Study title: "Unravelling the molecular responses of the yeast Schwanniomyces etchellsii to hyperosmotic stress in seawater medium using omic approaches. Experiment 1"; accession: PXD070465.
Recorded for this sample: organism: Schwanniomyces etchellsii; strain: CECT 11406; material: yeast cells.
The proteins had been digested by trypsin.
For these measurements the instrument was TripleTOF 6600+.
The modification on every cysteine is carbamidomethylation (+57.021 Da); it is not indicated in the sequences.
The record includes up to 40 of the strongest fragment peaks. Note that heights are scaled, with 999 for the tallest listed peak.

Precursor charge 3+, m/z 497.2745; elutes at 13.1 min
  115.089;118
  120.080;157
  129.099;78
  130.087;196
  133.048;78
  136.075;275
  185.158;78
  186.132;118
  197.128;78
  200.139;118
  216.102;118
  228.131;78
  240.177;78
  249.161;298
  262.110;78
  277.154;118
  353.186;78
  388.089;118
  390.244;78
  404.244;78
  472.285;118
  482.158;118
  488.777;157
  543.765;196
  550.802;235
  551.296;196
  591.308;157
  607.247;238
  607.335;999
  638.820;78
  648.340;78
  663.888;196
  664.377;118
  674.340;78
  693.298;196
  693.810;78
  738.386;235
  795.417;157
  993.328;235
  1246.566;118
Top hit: YLIQTNREPISR - 0.90
PTMs: none; Molecular formula: C65H108N20O20; Intensity explained: 37%; Bonds covered: 4 of 11
Ion assignments:
472.285	y4
550.802	y9++
607.335	y10++
663.888	y11++
277.154	b2
390.244	b3
228.131	y4-NH3++
249.161	a2
136.075	imm(Y)